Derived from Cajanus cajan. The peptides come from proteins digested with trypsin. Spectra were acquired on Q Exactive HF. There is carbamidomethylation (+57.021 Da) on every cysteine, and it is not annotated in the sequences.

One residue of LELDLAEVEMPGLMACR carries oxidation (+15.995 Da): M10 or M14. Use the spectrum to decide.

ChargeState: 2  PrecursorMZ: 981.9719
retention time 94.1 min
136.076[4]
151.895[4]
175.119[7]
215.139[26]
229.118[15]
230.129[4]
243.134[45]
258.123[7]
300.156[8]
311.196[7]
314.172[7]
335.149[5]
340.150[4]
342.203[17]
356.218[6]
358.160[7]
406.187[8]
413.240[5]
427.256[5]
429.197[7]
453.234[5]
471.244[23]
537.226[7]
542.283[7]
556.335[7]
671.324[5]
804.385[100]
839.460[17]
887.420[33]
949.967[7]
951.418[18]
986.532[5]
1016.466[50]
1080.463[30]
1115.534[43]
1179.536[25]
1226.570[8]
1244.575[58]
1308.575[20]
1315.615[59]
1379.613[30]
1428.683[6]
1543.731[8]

The modification is placed on M10, which gives LELDLAEVEM[Oxidation]PGLMACR. The evidence from y4+ at 537.226 and y7+ at 804.385 fits M10 and not M14.

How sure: firm
Ion assignments: y7+ = 804.385, y12-CH4SO+ = 1315.615, y11-CH4SO+ = 1244.575, y9-CH4SO+ = 1016.466, b2+ = 243.134, y10-CH4SO+ = 1115.534, y8-CH4SO+ = 887.420, y12+ = 1379.613, y9+ = 1080.463, a2+ = 215.139, y10+ = 1179.536, b4+ = 471.244, y11+ = 1308.575, y8+ = 951.418, int LDL = 342.203, int LD = 229.118, y3+ = 406.187, y14-CH4SO+ = 1543.731, int DLA = 300.156, int LAE = 314.172, int ELD = 358.160, parent-CH4SO++ = 949.967, y4+ = 537.226, int DLAE = 429.197, y1+ = 175.119, b3+ = 356.218, b4-H2O+ = 453.234, y2+ = 335.149, int LDLA = 413.240, int ELD-H2O = 340.150